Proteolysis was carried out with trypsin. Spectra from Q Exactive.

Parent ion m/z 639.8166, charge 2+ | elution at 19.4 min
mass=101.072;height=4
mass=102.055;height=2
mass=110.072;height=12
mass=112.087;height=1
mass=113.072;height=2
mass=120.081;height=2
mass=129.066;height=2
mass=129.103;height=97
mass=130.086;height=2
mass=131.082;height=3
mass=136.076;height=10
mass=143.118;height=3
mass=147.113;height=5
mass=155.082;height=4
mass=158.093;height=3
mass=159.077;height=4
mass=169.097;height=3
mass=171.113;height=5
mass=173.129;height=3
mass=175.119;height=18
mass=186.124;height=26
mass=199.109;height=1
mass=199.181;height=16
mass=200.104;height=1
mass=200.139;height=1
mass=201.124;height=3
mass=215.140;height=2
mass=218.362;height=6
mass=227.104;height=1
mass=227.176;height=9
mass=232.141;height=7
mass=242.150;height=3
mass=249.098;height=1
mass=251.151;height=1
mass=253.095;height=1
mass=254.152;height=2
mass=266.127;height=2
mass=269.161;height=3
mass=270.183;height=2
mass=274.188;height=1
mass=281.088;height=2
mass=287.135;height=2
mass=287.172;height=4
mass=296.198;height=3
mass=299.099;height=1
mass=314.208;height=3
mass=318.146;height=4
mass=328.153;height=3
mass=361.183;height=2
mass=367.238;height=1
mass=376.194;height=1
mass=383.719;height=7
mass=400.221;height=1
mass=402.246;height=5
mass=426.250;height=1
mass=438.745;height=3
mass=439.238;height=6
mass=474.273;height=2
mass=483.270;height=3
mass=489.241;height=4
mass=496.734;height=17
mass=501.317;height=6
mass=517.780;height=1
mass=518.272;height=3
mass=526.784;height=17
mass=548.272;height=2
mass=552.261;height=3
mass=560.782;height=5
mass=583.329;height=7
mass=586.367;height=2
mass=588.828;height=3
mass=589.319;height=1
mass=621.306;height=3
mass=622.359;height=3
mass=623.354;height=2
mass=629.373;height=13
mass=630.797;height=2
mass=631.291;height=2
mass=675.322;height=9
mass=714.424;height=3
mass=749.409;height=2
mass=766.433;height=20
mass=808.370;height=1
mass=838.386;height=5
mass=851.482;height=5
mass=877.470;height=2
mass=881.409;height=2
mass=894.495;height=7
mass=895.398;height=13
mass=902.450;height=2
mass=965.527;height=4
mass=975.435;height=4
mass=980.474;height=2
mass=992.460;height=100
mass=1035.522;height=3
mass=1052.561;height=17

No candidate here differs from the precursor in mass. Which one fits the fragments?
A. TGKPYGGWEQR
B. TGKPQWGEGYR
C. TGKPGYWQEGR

Chosen: C (TGKPGYWQEGR). How many b and y ions does each candidate match? 8 for A, 7 for B and 11 for C.

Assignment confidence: confident
Ions assigned:
101.072,imm. Q
102.055,imm. E
112.087,imm. R-NH3
131.082,a_2+
136.076,imm. Y
158.093,y_1-NH3+
159.077,b_2+
175.119,y_1+
232.141,y_2+
269.161,b_3-H2O+
287.172,b_3+
318.146,int(PGY)
361.183,y_3+
489.241,y_4+
496.734,y_8++
560.782,y_9++
675.322,y_5+
838.386,y_6+
975.435,y_8-NH3+
992.460,y_8+
Likely also present: LLSAQHQVQVR, charge 2, m/z 639.87; its peaks: b_2+ 227.176, y_2+ 274.188, b_3+ 314.208, y_3+ 402.246, y_4+ 501.317, y_5+ 629.373, y_6+ 766.433, y_7+ 894.495, y_8+ 965.527, y_9+ 1052.561